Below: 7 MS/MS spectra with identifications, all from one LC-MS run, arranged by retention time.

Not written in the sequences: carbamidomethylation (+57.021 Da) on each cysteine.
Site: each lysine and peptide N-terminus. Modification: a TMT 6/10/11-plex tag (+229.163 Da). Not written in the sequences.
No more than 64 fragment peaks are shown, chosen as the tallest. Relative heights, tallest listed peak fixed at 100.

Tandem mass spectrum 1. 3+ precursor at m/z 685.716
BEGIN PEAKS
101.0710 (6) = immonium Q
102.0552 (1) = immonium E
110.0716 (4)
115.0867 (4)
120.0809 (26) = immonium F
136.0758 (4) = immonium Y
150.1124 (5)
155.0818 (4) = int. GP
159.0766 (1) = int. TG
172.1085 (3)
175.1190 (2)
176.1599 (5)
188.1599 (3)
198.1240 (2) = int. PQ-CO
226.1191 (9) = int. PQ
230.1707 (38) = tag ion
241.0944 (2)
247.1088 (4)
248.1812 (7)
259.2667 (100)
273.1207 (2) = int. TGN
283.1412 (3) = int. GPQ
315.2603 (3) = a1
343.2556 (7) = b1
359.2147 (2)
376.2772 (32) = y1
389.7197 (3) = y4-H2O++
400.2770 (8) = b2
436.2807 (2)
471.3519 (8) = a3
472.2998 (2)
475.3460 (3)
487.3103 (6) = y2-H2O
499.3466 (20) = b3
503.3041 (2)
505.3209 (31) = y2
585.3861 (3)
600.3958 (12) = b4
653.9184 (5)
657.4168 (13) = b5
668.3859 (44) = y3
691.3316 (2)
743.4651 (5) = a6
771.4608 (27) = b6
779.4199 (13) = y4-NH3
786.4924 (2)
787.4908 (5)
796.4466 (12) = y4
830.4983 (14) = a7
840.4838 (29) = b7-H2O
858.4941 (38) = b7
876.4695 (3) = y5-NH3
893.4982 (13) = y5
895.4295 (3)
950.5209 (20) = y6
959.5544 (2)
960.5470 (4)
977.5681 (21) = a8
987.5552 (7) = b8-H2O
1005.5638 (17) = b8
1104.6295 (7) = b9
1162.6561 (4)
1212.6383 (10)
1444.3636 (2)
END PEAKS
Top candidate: LGVTGNSFVGPQYEK selected as M+1
Reliability: 99%
Modified residues: only the fixed ones
Matched intensity: 73%
Bond coverage: 14 of 14
Species: Bacillus subtilis

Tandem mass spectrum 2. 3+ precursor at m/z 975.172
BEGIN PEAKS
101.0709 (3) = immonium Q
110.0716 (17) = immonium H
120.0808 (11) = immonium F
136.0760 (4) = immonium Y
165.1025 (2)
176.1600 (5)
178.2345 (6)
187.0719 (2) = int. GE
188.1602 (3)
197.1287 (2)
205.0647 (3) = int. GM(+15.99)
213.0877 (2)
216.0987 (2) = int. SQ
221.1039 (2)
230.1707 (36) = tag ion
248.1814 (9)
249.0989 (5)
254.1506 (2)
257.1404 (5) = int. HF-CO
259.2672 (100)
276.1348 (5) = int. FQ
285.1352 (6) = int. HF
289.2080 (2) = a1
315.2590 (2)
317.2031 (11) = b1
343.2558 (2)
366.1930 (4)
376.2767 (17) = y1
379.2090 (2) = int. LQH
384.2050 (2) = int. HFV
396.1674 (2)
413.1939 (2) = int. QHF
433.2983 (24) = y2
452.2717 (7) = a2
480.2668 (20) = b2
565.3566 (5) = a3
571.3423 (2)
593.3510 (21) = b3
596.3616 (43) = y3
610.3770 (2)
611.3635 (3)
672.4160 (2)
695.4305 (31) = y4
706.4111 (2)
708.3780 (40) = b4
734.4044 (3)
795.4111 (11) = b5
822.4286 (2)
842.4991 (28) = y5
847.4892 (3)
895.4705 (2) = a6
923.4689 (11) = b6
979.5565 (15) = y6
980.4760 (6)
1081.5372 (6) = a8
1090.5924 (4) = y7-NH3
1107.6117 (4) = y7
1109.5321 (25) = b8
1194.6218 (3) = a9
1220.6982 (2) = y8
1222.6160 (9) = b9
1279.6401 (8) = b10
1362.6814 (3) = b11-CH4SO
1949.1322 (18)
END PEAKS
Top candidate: SYIN(+0.98)SQGEIGM(+15.99)FQLQHFVYGK selected as M+2
Reliability: 90%
Modified residues: deamidation on N4 and oxidation on M11
Matched intensity: 70%
Bond coverage: 17 of 20
Species: Bacillus subtilis

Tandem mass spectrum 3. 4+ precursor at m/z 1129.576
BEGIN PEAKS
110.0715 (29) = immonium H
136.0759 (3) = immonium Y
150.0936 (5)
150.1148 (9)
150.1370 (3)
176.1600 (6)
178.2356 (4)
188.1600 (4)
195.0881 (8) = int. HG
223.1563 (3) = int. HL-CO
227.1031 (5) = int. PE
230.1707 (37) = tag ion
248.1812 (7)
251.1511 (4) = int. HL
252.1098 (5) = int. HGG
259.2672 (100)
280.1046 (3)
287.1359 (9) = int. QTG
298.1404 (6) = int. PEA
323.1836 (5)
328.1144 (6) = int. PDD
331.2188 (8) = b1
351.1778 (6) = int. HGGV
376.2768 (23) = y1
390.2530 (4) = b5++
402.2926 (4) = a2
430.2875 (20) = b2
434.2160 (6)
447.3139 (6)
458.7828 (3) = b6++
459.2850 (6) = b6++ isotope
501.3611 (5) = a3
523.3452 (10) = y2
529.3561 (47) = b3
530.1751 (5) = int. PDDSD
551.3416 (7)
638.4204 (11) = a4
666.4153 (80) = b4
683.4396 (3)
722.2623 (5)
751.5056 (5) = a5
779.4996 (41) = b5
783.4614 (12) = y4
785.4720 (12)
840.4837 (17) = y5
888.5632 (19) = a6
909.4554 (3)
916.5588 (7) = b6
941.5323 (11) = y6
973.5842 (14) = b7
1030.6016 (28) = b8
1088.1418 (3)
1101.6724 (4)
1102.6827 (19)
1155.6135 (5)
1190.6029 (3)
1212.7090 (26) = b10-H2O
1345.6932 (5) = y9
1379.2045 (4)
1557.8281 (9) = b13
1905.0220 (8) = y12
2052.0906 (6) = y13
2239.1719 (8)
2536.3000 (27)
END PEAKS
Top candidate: TVVHLHGGVTPDDSDGYPEAWFSKDFEQTGPYFK selected as M+1
Reliability: 99%
Modified residues: only the fixed ones
Matched intensity: 68%
Bond coverage: 17 of 33
Species: Bacillus subtilis

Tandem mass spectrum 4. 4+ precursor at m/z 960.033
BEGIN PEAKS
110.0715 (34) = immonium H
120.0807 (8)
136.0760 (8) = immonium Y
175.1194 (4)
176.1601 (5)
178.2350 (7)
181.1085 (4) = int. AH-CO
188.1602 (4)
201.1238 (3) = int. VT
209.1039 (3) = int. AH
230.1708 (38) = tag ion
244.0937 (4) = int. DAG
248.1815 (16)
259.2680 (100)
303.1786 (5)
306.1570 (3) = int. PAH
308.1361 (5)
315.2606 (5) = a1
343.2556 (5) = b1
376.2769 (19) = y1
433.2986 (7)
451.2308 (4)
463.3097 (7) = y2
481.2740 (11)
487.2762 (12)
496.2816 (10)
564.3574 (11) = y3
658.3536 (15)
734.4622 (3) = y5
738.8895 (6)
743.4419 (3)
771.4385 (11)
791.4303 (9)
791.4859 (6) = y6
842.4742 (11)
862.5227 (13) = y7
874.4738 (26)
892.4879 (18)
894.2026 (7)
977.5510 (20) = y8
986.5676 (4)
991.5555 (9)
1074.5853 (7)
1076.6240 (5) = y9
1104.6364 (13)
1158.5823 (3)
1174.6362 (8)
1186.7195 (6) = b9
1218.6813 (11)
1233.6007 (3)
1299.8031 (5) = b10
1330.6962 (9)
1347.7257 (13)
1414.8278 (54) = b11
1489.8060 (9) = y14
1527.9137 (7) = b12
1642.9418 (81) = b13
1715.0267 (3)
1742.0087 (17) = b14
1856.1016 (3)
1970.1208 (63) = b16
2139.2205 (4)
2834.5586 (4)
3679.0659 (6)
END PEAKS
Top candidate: LAGRPVYVTIDIDVLDPAHAPGTGTVDAGGITSK selected as M+2
Reliability: 99%
Modified residues: only the fixed ones
Matched intensity: 52%
Bond coverage: 17 of 33
Species: Bacillus subtilis

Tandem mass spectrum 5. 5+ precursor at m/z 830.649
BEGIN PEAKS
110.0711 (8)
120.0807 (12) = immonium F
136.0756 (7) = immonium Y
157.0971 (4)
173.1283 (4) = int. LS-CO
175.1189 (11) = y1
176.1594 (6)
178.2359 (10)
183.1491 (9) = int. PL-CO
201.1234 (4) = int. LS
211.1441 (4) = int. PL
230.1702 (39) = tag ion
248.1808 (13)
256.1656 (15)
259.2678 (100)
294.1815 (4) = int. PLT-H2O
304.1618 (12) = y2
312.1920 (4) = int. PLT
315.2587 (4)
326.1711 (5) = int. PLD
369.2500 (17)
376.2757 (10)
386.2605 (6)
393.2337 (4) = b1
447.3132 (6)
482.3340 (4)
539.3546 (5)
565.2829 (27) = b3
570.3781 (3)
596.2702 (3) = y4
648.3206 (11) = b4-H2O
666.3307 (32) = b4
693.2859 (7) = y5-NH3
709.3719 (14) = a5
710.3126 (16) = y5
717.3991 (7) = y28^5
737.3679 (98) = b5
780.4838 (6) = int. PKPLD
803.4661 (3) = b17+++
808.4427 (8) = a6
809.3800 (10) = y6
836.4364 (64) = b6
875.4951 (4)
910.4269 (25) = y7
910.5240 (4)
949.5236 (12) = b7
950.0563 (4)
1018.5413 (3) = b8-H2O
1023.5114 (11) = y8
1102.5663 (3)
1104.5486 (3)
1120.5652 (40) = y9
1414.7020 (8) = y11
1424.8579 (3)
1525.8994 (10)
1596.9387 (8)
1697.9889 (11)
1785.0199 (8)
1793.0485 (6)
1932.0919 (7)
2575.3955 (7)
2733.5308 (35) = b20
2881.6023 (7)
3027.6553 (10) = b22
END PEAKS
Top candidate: YGDTAVLSTATASKEPKPLDFFPLTVNYEER selected as M+2
Reliability: 99%
Modified residues: only the fixed ones
Matched intensity: 66%
Bond coverage: 16 of 30
Species: Bacillus subtilis

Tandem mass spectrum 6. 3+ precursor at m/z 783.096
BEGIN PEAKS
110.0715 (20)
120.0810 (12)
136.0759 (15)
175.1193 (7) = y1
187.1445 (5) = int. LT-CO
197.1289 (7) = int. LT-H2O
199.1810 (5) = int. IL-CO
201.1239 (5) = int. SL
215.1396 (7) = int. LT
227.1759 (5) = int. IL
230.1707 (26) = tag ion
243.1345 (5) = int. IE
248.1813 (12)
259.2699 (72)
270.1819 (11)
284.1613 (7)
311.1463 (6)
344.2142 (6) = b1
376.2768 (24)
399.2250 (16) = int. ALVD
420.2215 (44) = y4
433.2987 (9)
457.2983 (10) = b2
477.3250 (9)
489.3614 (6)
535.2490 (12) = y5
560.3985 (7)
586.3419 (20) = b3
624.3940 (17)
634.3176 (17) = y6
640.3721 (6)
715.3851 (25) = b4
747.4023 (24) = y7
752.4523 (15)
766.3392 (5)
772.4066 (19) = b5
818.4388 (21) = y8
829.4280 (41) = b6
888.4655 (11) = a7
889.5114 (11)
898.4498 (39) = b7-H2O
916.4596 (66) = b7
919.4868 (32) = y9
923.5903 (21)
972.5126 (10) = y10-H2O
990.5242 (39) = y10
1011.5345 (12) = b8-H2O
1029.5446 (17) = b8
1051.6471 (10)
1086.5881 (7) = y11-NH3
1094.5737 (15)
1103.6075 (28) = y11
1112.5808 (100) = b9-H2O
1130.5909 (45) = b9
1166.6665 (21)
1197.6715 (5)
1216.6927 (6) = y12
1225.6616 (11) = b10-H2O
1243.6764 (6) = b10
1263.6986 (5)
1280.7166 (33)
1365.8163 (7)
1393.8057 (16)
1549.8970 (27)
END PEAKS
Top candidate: NIEEGGSLTILATALVDTGSR selected as M+1
Reliability: 99%
Modified residues: only the fixed ones
Matched intensity: 64%
Bond coverage: 18 of 20
Species: Bacillus subtilis

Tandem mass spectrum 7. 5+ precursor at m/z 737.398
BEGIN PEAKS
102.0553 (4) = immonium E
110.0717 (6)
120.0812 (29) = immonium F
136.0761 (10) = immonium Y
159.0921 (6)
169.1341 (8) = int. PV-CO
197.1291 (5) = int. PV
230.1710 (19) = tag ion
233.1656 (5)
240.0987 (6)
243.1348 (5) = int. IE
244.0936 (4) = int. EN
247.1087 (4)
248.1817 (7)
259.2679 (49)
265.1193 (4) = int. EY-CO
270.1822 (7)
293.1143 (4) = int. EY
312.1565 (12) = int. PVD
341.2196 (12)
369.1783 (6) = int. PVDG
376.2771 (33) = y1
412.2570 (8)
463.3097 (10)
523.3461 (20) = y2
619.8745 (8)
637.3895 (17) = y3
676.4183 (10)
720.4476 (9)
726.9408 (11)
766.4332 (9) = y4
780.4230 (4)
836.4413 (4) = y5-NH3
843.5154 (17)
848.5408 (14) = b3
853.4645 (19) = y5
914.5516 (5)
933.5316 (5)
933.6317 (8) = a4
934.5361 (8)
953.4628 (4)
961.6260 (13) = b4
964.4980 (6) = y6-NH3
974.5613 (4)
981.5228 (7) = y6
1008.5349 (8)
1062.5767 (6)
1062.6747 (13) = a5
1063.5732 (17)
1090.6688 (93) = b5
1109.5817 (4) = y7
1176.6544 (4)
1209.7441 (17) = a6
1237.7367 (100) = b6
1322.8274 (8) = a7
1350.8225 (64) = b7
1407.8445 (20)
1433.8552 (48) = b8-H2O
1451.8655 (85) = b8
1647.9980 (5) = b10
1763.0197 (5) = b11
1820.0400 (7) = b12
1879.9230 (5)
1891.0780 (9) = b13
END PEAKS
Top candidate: KFNIEFITPVDGAFLEYEQQSENFK selected as M+2
Reliability: 99%
Modified residues: only the fixed ones
Matched intensity: 73%
Bond coverage: 17 of 24
Species: Bacillus subtilis

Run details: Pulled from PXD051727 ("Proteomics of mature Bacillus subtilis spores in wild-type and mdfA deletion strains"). Material from Bacillus subtilis PY79 was analysed. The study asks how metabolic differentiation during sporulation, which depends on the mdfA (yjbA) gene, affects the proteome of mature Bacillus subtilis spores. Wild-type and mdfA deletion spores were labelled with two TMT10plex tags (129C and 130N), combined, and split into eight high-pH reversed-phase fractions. Sample conditions: strain: PY79; material: mature spores; extract: high pH reversed-phase peptide fraction; fraction: 5. Proteins were proteolysed with trypsin. Instrument of acquisition: Orbitrap Fusion.